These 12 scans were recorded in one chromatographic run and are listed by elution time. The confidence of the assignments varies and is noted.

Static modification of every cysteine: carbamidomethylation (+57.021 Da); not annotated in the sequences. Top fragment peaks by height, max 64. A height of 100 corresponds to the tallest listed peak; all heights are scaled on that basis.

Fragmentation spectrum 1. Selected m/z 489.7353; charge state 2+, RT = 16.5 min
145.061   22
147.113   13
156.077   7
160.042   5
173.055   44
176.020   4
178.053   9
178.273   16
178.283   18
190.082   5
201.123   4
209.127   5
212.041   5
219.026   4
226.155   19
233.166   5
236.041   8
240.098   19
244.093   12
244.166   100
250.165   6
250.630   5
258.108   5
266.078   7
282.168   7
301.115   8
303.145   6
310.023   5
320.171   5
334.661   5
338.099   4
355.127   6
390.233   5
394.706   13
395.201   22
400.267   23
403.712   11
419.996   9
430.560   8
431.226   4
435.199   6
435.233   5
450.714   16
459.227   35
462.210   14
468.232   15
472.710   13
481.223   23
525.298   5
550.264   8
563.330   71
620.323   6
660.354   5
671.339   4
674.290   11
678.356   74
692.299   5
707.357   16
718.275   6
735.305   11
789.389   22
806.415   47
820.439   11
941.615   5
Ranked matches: {"GDEGYGRPK": "probable, 90%"}
PTMs: none
Annotated peaks: a2 = 145.061, y1 = 147.113, b2 = 173.055, y2-H2O = 226.155, y2 = 244.166, y7-H2O^2+ = 394.706, y7-NH3^2+ = 395.201, y3 = 400.267, y7^2+ = 403.712, p-NH3^2+ = 481.223, b7-NH3 = 718.275, b7 = 735.305, y7-NH3 = 789.389, y7 = 806.415

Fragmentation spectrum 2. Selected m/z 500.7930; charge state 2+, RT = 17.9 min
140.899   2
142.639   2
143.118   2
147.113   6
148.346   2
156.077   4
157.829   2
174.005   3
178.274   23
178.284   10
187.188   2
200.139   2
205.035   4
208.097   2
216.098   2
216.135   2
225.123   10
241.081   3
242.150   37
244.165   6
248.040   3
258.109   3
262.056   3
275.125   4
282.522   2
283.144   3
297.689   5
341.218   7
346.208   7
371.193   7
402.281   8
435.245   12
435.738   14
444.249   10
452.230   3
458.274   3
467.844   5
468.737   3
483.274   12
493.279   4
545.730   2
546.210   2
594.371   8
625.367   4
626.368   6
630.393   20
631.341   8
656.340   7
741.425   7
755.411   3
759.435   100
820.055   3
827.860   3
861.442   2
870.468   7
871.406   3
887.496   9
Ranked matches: {"LQEEVVRK": "probable, 95%"}
PTMs: none
Annotated peaks: y1 = 147.113, b2-NH3 = 225.123, b2 = 242.150, internal-QE = 258.109, b3 = 371.193, y3 = 402.281, y7-H2O^2+ = 435.245, y7-NH3^2+ = 435.738, y7^2+ = 444.249, y5 = 630.393, y6-H2O = 741.425, y6 = 759.435, y7-NH3 = 870.468, y7 = 887.496

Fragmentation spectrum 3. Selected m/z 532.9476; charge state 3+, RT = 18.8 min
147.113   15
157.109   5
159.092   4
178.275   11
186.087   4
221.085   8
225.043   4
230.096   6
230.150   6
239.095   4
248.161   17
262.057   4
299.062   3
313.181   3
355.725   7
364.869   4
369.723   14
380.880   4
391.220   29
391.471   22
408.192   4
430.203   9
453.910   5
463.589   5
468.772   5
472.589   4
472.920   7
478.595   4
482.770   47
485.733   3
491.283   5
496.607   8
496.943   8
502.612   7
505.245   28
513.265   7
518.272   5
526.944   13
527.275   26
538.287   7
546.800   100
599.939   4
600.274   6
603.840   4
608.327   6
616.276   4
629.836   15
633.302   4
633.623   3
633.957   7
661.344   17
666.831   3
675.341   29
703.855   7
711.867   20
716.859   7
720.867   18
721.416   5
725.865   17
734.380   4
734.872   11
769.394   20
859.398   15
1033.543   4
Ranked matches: {"RPARGSLPEQPCTK": "confident, 99%"}
PTMs: only the fixed ones
Annotated peaks: y1 = 147.113, y2-H2O = 230.150, y2 = 248.161, b6^2+ = 313.181, b7^2+ = 369.723, y3 = 408.192, y7^2+ = 430.203, b9^2+ = 482.770, y4 = 505.245, p-H2O^3+ = 526.944, p-NH3^3+ = 527.275, b10-NH3^2+ = 538.287, b10^2+ = 546.800, b6-NH3 = 608.327, y5-NH3 = 616.276, y5 = 633.302, b12-NH3^2+ = 666.831, b12^2+ = 675.341, y13-H2O^2+ = 711.867, b13-H2O^2+ = 716.859, y13^2+ = 720.867, b7-NH3 = 721.416, b13^2+ = 725.865, y7 = 859.398

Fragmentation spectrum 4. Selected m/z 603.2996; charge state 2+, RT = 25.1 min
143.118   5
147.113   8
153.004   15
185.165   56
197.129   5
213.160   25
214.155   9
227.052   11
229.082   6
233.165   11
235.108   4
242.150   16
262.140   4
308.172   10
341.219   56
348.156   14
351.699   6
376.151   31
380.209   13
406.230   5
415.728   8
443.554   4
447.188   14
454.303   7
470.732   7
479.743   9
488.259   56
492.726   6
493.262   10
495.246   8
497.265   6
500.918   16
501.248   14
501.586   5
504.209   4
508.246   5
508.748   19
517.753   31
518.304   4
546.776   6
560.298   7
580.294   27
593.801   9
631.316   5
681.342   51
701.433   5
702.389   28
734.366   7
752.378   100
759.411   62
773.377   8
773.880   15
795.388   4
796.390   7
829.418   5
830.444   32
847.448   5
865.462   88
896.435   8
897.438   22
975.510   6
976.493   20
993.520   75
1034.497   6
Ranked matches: {"(ac)-ADFAGPSSAGRK": "confident, 99%"}
PTMs: acetylation on the N-terminus
Annotated peaks: y1 = 147.113, b2 = 229.082, a3 = 348.156, y7^2+ = 351.699, b3 = 376.151, y8^2+ = 380.209, y9^2+ = 415.728, b4 = 447.188, b5 = 504.209, y5 = 518.304, y11^2+ = 546.776, y7 = 702.389, y8 = 759.411, y9 = 830.444
Looks chimeric with: VIQIATSSSTAK (2+), giving b2 = 213.160, b3 = 341.219, y4 = 406.230, b4 = 454.303, y5 = 493.262, y6 = 580.294, y7 = 681.342, y8 = 752.378, y9 = 865.462, y10 = 993.520

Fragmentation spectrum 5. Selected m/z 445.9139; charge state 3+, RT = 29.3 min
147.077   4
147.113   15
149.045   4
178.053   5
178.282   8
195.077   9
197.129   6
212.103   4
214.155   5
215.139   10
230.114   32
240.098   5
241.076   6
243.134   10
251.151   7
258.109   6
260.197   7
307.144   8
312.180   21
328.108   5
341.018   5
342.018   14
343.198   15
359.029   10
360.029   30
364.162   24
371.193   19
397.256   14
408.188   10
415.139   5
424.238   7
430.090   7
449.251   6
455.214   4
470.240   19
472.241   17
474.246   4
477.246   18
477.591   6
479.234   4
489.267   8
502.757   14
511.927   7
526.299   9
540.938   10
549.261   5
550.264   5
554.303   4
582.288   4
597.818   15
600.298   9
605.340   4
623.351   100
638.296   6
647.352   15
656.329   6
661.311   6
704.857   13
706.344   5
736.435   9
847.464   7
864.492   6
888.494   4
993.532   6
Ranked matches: {"TQLEQLPEHIK": "confident, 99%"}
PTMs: none
Annotated peaks: y1 = 147.113, b2-H2O = 212.103, internal-LE-CO = 215.139, b2 = 230.114, internal-EQ-H2O = 240.098, internal-LE = 243.134, internal-HI = 251.151, internal-EQ = 258.109, y2 = 260.197, y5^2+ = 312.180, b3 = 343.198, internal-PEH = 364.162, internal-QLE = 371.193, y3 = 397.256, y7-NH3^2+ = 424.238, b4-NH3 = 455.214, b4 = 472.241, internal-LPEH = 477.246, y4 = 526.299, b5-H2O = 582.288, b5 = 600.298, y5-H2O = 605.340, y5 = 623.351, y6 = 736.435, y7-NH3 = 847.464, y7 = 864.492, y8 = 993.532

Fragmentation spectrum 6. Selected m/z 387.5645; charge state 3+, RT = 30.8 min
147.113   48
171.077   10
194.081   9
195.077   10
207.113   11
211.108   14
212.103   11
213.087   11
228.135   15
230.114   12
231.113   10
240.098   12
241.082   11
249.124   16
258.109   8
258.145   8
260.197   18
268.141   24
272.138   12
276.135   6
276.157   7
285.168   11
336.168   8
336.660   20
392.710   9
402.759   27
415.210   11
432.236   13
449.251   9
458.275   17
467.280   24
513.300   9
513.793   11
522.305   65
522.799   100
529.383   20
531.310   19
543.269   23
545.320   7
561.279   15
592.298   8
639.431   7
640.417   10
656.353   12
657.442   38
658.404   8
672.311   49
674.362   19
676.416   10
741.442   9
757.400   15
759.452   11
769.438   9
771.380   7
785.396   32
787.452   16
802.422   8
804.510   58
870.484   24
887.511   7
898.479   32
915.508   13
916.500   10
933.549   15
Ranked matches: {"VQEFQRLLK": "confident, 99%"}
PTMs: none
Annotated peaks: y1 = 147.113, b2-NH3 = 211.108, b2 = 228.135, internal-QE-CO = 230.114, internal-QE-H2O = 240.098, internal-QE = 258.109, y2 = 260.197, internal-FQ = 276.135, internal-QR = 285.168, y6^2+ = 402.759, internal-FQR = 432.236, y7-H2O^2+ = 458.275, y7^2+ = 467.280, y8-H2O^2+ = 522.305, y8-NH3^2+ = 522.799, y4 = 529.383, y8^2+ = 531.310, internal-FQRL = 545.320, internal-EFQR = 561.279, y5-NH3 = 640.417, y5 = 657.442, b6-NH3 = 771.380, y6 = 804.510, y7 = 933.549

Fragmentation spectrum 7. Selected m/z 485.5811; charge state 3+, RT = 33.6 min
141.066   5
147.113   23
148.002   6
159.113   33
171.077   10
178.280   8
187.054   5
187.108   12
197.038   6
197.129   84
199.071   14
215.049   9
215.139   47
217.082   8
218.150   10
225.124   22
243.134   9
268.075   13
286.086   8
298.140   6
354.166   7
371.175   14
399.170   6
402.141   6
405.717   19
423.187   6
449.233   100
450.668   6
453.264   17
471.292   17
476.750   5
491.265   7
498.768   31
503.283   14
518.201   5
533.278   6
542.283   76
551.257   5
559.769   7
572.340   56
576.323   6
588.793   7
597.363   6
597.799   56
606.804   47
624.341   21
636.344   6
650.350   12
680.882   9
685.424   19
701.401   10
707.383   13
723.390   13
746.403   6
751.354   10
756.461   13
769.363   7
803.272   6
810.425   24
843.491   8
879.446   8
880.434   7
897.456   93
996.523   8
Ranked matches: {"ELESVSSFRSWK": "confident, 99%"}
PTMs: none
Annotated peaks: y1 = 147.113, internal-SV-CO = 159.113, internal-SV = 187.108, internal-ES-H2O = 199.071, a2 = 215.139, internal-ES = 217.082, b2-H2O = 225.124, b2 = 243.134, b3-H2O = 354.166, y6^2+ = 405.717, y7^2+ = 449.233, y8^2+ = 498.768, y9-H2O^2+ = 533.278, y9^2+ = 542.283, y4 = 576.323, y10-H2O^2+ = 597.799, y10^2+ = 606.804, y5 = 723.390, y6 = 810.425, y7-H2O = 879.446, y7-NH3 = 880.434, y7 = 897.456, y8 = 996.523

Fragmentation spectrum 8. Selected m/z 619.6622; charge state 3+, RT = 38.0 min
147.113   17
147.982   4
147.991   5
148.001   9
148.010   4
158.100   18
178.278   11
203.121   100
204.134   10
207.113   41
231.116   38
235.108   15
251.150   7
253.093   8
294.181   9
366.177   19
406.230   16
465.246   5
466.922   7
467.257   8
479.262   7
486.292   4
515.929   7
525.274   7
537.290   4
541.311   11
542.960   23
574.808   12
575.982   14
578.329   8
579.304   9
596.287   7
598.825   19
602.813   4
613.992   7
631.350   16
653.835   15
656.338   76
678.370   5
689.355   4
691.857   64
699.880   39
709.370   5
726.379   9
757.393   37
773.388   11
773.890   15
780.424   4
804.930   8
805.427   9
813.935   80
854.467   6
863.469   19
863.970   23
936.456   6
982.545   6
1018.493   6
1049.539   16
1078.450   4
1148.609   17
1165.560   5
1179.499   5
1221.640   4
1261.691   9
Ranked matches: {"MVLDHLVIQRMDTTGK": "confident, 99%"}
PTMs: none
Annotated peaks: y1 = 147.113, a2 = 203.121, y2 = 204.134, b2 = 231.116, internal-HL = 251.150, internal-DH = 253.093, internal-LDH = 366.177, y4 = 406.230, internal-VLDH = 465.246, internal-LDHL = 479.262, y9^2+ = 525.274, y14^3+ = 542.960, y10^2+ = 574.808, y15^3+ = 575.982, b5 = 596.287, p-NH3^3+ = 613.992, y11^2+ = 631.350, y12^2+ = 699.880, b6 = 709.370, b12^2+ = 726.379, y13^2+ = 757.393, y14-H2O^2+ = 804.930, y14-NH3^2+ = 805.427, y14^2+ = 813.935, y15-H2O^2+ = 854.467, y15^2+ = 863.469, y15^2+ isotope = 863.970, y8 = 936.456, y9 = 1049.539, y10 = 1148.609, y11 = 1261.691

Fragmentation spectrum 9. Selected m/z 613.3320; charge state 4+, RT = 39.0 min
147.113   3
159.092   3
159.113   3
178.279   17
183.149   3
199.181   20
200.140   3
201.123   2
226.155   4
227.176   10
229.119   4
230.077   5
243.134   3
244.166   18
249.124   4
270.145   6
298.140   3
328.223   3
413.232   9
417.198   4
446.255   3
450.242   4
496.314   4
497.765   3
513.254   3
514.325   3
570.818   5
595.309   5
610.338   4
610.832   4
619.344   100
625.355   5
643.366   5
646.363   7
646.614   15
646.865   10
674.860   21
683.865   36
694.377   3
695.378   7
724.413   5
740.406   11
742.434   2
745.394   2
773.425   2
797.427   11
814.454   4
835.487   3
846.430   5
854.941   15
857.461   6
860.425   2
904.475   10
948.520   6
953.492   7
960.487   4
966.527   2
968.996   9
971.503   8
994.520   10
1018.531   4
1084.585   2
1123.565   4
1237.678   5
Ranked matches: {"LLTSVEVDNIEPSAFHRQGLPK": "confident, 99%"}
PTMs: none
Annotated peaks: y1 = 147.113, a2 = 199.181, internal-VE-CO = 201.123, y2-H2O = 226.155, b2 = 227.176, internal-VE = 229.119, internal-DN = 230.077, internal-IE = 243.134, y2 = 244.166, b3 = 328.223, y11^3+ = 413.232, internal-TSVE = 417.198, b5-H2O = 496.314, b5 = 514.325, y10^2+ = 570.818, y11-H2O^2+ = 610.338, y11-NH3^2+ = 610.832, y11^2+ = 619.344, b6-H2O = 625.355, b6 = 643.366, y12-H2O^2+ = 674.860, y12^2+ = 683.865, y13^2+ = 740.406, b7 = 742.434, y14^2+ = 797.427, y7 = 835.487, y15-NH3^2+ = 846.430, y15^2+ = 854.941, b8 = 857.461, y16^2+ = 904.475, b9-H2O = 953.492, y17-NH3^2+ = 960.487, y17^2+ = 968.996, b9 = 971.503, y18^2+ = 1018.531, b10 = 1084.585, y11 = 1237.678

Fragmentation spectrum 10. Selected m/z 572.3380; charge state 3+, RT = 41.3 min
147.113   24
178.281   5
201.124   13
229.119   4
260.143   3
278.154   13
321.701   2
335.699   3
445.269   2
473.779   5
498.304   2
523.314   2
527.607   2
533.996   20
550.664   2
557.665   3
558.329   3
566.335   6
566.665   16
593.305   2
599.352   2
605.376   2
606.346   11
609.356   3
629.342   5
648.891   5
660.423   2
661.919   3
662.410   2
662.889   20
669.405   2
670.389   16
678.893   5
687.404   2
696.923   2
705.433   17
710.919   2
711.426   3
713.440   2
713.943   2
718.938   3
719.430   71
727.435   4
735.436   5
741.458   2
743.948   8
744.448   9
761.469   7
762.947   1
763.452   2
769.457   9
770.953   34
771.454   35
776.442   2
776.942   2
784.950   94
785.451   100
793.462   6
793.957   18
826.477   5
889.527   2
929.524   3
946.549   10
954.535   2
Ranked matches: {"DLIRTAVGQTRLLMK": "confident, 99%"}
PTMs: none
Annotated peaks: y1 = 147.113, a2 = 201.124, b2 = 229.119, y2-H2O = 260.143, y2 = 278.154, b6^2+ = 335.699, y7^2+ = 445.269, y8^2+ = 473.779, b4 = 498.304, y9^2+ = 523.314, y14^3+ = 533.996, p-H2O^3+ = 566.335, p-NH3^3+ = 566.665, b5 = 599.352, b11^2+ = 606.346, y11^2+ = 609.356, y5 = 660.423, b12^2+ = 662.889, b6 = 670.389, y12-NH3^2+ = 678.893, y12^2+ = 687.404, b13-NH3^2+ = 710.919, b13-NH3^2+ isotope = 711.426, b13^2+ = 719.430, y13-NH3^2+ = 735.436, a7 = 741.458, y13^2+ = 743.948, y6-NH3 = 744.448, y6 = 761.469, b7 = 769.457, b14-NH3^2+ = 776.442, b14-NH3^2+ isotope = 776.942, b14^2+ = 784.950, b14^2+ isotope = 785.451, b8 = 826.477, y7 = 889.527, y8-NH3 = 929.524, y8 = 946.549, b9 = 954.535

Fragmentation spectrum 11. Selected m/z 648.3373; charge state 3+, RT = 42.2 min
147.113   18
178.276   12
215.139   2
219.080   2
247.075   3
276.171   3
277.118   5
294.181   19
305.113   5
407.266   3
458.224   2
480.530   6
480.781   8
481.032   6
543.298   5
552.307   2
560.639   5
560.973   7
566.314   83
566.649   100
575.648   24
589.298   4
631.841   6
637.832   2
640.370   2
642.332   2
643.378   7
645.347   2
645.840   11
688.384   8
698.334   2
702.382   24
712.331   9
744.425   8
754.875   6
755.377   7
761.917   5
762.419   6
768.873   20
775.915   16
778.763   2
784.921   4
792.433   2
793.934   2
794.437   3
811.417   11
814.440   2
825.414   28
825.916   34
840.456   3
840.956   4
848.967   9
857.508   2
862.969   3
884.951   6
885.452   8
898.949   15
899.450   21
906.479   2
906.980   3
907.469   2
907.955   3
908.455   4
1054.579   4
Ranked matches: {"MDPNTGRSRGFGFILFK": "probable, 90%"}
PTMs: none
Annotated peaks: y1 = 147.113, a2 = 219.080, b2 = 247.075, y2-H2O = 276.171, y2 = 294.181, y3 = 407.266, y15^3+ = 566.314, y15^3+ isotope = 566.649, p-H2O^3+ = 642.332, b13^2+ = 712.331, b14^2+ = 768.873, b15^2+ = 825.414, b15^2+ isotope = 825.916, y15-NH3^2+ = 840.456, y15-NH3^2+ isotope = 840.956, y15^2+ = 848.967, b16^2+ = 898.949, b16^2+ isotope = 899.450, y16^2+ = 906.479, y16^2+ isotope = 906.980

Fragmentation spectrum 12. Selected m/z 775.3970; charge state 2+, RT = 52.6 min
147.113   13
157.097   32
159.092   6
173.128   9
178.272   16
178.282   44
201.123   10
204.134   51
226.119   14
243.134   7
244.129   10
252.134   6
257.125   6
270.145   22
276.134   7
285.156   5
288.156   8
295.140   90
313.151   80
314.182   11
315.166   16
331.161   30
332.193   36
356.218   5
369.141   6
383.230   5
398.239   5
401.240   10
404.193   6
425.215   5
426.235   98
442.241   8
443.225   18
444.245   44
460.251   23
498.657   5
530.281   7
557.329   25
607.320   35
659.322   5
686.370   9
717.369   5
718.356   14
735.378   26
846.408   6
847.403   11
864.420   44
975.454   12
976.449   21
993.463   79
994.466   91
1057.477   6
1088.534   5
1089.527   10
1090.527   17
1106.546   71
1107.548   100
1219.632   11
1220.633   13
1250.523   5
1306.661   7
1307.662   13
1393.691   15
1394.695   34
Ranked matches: {"DKSILEQKNAM(ox)EK": "likely, 75%", "something unlisted": "unlikely, 25%"}
Annotated peaks: y1 = 147.113, internal-SI-CO = 173.128, internal-SI = 201.123, b2-H2O = 226.119, internal-LE = 243.134, b2 = 244.129, b3-H2O = 313.151, internal-KNA = 314.182, b3 = 331.161, internal-ILE = 356.218, b4-H2O = 426.235, internal-QKNA = 442.241, b4 = 444.245, b5 = 557.329, b6 = 686.370, y6-H2O = 718.356, y7-H2O = 846.408, y7-NH3 = 847.403, y7 = 864.420, y8-H2O = 975.454, y8-NH3 = 976.449, y8 = 993.463, y8 isotope = 994.466, y9-H2O = 1088.534, y9-NH3 = 1089.527, y9 = 1106.546, y10 = 1219.632, y10 isotope = 1220.633, y11 = 1306.661

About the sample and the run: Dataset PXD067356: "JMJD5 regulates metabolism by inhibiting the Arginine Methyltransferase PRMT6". Species listed for the study: Homo sapiens and Mus musculus. The digest was prepared with trypsin. Fragment spectra were generated by HCD and measured on Orbitrap Fusion Lumos.